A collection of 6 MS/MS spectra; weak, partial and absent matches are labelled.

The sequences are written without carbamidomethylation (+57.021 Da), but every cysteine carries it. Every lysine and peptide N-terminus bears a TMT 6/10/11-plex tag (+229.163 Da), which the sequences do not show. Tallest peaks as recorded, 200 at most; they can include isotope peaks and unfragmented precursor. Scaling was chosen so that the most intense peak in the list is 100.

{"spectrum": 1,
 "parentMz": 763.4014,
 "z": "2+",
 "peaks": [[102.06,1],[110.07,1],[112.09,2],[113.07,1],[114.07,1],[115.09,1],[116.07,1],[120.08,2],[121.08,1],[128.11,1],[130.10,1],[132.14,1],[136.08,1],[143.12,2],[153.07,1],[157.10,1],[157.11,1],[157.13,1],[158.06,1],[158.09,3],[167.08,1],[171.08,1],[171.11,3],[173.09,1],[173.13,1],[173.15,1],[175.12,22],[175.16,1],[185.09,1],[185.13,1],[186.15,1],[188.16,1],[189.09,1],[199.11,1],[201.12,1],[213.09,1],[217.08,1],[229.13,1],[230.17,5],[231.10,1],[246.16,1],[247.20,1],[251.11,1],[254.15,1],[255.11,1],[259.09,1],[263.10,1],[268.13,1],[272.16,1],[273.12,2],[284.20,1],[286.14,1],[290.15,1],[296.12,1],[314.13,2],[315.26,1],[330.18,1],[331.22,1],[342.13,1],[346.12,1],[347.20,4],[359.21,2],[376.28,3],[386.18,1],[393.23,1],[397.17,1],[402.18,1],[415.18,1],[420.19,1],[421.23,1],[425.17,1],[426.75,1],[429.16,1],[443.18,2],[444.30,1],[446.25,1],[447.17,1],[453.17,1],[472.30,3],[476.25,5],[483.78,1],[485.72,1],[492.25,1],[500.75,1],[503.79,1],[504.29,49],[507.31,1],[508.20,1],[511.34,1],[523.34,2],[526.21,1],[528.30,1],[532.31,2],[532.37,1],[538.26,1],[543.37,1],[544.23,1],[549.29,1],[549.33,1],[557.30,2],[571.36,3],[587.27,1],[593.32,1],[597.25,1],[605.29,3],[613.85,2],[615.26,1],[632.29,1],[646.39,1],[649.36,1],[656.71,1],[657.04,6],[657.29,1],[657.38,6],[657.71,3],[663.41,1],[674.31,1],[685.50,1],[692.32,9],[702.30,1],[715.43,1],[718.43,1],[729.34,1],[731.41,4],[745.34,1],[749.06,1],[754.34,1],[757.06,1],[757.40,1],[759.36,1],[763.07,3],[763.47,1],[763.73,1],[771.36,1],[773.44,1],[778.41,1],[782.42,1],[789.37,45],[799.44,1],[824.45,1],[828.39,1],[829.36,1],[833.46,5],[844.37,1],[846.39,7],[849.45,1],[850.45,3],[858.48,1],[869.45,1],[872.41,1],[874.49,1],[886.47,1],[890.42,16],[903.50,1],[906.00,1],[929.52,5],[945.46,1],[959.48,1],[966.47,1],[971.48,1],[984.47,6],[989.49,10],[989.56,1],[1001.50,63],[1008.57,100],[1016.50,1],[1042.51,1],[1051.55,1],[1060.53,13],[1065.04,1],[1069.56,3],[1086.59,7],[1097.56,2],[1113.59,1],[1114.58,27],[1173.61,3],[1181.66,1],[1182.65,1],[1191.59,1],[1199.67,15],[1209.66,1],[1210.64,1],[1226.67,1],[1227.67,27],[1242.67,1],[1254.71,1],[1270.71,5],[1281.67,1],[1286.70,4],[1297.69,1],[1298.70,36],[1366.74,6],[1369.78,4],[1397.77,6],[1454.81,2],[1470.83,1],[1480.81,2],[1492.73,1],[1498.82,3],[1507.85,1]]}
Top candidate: unidentified

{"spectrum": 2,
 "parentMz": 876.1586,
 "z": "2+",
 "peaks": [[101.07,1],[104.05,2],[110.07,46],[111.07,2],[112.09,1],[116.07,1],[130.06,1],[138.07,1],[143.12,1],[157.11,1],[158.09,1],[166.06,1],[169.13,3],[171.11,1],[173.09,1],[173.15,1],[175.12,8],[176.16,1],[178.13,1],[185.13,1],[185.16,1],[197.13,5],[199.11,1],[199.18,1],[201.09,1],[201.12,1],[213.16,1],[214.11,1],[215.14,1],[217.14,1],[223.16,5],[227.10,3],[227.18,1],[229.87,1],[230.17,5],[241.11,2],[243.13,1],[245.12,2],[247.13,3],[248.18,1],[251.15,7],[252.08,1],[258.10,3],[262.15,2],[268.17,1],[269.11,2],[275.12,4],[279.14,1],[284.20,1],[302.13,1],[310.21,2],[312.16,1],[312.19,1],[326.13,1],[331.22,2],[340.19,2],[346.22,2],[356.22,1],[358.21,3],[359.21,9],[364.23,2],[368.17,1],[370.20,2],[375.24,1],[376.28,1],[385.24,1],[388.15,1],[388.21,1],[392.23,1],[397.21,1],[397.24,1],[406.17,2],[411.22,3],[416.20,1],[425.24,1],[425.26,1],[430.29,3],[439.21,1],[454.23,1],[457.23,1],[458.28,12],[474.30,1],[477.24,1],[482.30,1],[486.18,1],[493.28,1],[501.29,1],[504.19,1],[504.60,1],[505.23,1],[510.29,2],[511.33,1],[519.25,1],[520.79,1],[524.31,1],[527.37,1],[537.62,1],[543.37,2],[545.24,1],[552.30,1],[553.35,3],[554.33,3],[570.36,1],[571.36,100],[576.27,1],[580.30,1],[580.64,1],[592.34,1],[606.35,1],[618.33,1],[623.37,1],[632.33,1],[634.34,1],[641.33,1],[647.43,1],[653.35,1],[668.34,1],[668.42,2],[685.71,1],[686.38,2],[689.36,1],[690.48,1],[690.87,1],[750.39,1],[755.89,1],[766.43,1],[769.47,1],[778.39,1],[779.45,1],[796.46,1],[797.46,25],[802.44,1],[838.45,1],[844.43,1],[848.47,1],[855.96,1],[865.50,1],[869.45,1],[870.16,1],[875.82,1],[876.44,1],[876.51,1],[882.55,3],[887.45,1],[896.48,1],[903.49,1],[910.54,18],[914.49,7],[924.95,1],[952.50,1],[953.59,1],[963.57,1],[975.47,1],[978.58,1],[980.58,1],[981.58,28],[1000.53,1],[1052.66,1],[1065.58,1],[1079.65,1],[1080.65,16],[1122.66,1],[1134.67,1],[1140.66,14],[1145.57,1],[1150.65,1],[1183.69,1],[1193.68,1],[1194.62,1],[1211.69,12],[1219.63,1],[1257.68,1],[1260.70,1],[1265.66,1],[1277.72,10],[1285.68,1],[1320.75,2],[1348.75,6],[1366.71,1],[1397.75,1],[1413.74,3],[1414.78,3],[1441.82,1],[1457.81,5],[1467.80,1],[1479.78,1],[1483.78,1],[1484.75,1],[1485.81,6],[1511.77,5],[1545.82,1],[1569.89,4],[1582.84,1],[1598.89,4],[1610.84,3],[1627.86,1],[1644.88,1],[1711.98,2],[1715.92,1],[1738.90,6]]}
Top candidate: not identified

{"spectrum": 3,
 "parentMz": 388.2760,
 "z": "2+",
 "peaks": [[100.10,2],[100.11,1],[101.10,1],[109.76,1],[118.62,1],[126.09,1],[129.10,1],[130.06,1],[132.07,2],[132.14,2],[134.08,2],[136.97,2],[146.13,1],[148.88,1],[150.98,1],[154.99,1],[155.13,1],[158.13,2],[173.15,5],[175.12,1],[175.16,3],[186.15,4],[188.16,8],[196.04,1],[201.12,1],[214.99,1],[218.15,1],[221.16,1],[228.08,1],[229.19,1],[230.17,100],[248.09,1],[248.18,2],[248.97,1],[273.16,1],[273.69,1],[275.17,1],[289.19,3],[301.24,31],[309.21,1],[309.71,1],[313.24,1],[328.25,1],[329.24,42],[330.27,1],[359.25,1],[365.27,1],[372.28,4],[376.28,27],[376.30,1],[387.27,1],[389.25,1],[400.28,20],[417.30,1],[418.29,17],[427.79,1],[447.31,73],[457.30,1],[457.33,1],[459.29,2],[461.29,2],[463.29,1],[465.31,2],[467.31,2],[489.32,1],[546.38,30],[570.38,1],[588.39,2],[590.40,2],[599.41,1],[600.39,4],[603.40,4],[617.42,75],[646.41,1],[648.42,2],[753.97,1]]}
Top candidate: no confident match

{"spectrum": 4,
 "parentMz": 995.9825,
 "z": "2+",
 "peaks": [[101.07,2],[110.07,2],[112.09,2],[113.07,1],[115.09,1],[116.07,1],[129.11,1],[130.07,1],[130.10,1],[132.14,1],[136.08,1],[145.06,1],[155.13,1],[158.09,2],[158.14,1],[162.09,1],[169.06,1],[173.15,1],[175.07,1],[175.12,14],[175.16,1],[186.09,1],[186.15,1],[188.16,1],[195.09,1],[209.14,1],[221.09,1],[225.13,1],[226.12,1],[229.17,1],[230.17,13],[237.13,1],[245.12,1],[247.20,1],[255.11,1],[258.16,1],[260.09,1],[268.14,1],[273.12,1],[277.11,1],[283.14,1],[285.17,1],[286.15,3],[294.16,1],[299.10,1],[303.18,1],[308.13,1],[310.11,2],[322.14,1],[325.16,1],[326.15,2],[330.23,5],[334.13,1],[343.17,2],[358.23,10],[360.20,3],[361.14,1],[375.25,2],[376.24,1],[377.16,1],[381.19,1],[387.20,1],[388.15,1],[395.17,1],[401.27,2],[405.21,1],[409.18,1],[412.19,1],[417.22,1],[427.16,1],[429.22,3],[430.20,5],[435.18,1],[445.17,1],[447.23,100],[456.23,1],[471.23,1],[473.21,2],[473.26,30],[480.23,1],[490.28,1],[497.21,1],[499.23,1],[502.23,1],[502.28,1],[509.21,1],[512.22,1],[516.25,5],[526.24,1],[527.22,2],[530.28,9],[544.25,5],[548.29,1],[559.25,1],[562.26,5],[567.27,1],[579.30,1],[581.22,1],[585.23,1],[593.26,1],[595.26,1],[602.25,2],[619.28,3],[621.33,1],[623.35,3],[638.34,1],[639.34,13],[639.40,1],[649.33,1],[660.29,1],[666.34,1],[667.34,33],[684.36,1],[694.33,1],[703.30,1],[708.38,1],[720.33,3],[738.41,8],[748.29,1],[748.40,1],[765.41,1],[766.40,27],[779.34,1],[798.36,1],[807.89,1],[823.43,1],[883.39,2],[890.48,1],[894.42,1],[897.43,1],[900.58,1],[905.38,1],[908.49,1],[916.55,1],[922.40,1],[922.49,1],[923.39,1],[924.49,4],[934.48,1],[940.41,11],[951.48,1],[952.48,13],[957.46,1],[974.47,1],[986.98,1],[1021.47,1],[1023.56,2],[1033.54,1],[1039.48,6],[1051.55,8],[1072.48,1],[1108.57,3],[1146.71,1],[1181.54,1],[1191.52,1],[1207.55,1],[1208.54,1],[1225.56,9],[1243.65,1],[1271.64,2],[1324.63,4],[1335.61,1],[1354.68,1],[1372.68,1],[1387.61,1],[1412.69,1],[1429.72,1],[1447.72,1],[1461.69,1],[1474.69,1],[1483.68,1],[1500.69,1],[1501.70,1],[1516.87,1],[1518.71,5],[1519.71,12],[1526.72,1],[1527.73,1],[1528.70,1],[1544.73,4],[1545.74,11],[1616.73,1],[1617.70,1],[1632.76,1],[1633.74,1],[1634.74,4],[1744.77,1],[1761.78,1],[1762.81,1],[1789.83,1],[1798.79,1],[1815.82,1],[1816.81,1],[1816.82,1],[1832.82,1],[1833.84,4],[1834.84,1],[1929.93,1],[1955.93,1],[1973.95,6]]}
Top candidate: no confident match

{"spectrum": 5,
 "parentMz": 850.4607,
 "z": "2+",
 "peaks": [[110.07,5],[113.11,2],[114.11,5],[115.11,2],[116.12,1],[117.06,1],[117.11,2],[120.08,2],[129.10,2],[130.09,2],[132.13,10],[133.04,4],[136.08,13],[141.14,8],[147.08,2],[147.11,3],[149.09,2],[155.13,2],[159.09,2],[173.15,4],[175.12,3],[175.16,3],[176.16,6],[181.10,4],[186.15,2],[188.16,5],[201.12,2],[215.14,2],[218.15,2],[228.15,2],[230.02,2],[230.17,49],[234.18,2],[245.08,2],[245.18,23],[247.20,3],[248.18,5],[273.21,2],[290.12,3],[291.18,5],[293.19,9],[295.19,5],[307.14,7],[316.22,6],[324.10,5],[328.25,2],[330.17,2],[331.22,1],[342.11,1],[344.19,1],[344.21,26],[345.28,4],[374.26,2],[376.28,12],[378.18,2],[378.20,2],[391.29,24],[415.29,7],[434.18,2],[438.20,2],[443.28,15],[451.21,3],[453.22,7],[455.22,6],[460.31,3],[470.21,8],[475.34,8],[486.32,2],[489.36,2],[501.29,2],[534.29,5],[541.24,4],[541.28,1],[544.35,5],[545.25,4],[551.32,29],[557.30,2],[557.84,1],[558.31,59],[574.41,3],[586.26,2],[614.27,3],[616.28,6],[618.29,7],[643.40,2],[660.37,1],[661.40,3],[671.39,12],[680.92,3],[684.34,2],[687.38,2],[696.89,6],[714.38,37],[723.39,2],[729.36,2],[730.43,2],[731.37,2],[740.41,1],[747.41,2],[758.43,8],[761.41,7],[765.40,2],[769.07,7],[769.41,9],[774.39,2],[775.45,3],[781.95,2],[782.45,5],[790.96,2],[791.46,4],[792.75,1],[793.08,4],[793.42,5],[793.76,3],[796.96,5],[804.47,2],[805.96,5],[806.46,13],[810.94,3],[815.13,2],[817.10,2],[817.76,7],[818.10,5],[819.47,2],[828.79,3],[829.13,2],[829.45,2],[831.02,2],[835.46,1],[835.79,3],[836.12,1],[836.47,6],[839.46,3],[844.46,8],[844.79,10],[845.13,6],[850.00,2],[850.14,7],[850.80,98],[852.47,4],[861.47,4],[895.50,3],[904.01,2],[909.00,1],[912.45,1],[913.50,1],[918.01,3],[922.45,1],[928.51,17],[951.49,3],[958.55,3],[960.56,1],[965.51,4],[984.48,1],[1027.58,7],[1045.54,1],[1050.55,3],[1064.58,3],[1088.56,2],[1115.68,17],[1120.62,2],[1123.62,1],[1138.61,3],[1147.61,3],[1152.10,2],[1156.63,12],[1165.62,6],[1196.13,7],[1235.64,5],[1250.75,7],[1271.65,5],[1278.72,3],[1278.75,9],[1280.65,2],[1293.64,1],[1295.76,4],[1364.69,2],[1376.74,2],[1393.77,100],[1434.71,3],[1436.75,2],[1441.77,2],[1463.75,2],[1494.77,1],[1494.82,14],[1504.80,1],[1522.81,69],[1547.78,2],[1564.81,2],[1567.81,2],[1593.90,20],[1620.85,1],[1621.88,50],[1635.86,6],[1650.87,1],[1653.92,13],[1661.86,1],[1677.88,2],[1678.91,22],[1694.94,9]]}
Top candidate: unassigned

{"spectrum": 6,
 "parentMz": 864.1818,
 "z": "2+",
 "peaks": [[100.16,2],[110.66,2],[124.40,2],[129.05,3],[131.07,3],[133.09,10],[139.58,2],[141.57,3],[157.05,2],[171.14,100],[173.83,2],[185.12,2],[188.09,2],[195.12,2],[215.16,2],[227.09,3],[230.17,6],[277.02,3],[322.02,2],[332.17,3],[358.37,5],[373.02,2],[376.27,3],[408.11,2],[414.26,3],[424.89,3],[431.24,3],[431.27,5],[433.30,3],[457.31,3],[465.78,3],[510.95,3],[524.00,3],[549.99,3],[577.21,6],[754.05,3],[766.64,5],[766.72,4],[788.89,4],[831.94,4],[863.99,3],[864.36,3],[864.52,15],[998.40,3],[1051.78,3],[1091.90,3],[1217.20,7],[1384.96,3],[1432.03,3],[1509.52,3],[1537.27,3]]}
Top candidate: unassigned

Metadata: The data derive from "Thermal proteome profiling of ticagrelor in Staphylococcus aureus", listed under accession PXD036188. Species: Staphylococcus aureus. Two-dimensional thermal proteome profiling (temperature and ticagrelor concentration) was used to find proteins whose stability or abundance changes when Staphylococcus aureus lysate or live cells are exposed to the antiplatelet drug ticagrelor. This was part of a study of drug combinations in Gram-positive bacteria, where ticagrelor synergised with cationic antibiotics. The digest was prepared with trypsin. Spectra from Q Exactive.